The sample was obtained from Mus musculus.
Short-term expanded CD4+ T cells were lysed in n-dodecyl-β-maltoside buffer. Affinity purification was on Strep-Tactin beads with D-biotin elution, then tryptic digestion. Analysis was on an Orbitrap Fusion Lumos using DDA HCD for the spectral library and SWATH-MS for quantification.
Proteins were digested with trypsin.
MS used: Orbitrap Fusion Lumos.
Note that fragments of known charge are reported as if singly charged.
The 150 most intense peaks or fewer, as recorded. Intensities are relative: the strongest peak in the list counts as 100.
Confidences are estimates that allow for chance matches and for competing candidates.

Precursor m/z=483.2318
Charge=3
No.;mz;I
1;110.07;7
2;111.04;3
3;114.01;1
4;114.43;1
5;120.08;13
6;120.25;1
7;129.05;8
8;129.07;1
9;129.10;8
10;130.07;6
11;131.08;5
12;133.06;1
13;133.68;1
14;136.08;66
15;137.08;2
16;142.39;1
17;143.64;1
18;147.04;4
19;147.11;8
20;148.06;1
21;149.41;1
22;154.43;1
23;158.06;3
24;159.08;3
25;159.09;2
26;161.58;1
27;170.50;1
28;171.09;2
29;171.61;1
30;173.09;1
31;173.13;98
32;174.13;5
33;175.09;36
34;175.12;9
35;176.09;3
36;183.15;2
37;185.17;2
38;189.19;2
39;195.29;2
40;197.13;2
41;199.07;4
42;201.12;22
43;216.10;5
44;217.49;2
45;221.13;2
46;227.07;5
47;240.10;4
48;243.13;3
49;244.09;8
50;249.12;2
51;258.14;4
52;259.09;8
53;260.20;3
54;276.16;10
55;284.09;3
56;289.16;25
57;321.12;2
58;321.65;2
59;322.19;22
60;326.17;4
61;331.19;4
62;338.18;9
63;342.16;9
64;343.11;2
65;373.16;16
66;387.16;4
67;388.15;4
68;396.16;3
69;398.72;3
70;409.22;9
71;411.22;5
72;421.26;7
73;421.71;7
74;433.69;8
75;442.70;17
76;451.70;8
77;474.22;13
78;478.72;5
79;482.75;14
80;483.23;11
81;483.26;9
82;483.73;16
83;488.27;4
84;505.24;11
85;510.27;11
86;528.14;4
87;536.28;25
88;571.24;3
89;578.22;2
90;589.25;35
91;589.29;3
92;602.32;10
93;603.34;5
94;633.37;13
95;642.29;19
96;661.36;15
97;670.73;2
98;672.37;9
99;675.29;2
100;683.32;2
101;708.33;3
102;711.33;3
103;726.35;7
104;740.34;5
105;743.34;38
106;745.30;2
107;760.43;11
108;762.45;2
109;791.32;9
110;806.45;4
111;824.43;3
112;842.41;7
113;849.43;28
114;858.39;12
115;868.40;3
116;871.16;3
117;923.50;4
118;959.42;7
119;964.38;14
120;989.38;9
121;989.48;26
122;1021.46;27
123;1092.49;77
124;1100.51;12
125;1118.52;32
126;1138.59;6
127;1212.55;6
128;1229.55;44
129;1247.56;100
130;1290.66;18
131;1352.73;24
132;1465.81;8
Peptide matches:
#1 SLEEFVTHTDNR | 99%
PTMs: none
Formula: C61H94N18O23
Precursor mass error: -0.2 ppm
Intensity explained: 37%
Cleavages seen: 9 of 11
Residues the ladder does not order: S1-L2, T9-D10
Peak identities: 110.07 [H immonium]; 120.08 [F immonium]; 173.13 [a2]; 174.13 [a2 isotope]; 175.12 [y1]; 201.12 [b2]; 289.16 [y2]; 321.65 [y5++]; 338.18 [int(VTH)]; 387.16 [y3-NH3]; 421.71 [y7++]; 483.23 [parent+++]; 505.24 [y4]; 642.29 [y5]; 743.34 [y6]; 842.41 [y7]; 989.48 [y8]; 1100.51 [y9-H2O]; 1118.52 [y9]; 1229.55 [y10-H2O]; 1247.56 [y10]